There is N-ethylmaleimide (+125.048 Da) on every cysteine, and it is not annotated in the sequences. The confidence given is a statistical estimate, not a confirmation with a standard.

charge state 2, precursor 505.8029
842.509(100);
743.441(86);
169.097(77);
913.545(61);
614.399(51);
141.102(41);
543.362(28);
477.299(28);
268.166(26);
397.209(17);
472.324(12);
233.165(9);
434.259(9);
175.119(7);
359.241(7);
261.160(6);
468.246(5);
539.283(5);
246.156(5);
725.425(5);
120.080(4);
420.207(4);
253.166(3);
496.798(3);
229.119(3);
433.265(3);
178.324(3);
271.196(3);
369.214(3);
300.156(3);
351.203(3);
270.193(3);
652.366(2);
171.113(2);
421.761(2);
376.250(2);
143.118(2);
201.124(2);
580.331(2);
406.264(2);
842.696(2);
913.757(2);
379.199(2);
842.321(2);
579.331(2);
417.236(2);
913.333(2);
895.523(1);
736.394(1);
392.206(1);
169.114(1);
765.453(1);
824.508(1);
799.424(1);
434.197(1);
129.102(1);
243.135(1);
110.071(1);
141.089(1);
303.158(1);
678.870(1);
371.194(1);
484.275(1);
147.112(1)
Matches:
1. PAVEAALLAR - secure
Molecular formula: C45H79N13O13; Monoisotopic mass: 1009.5920 Da; Precursor error: -0.8 ppm; Measured neutral mass: 1009.591 Da
Interpreted peaks:
175.119 y1 +R
246.156 y2 +A
359.241 y3 +L
472.324 y4 +L
543.362 y5 +A
614.399 y6 +A
743.441 y7 +E
842.509 y8 +V
421.761 y8^2
913.545 y9 +A
169.097 b2 +PA
268.166 b3 +V
397.209 b4 +E
468.246 b5 +A
539.283 b6 +A
652.366 b7 +L
765.453 b8 +L
725.425 y7-H2O
379.199 b4-H2O
141.102 a2
369.214 a4
496.798 prec-H2O^2
143.118 int. AV-CO
171.113 int. AV
201.124 int. VE-CO
229.119 int. VE
300.156 int. AVE
371.194 int. AVEA

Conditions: Organisms in this study: Yarrowia lipolytica and Rhodotorula toruloides. Sample conditions: strain: IFO0880; material: cells; method: label-free data-dependent acquisition, Orbitrap Fusion Lumos. Proteolytic enzyme: trypsin. Fragmentation was done with HCD.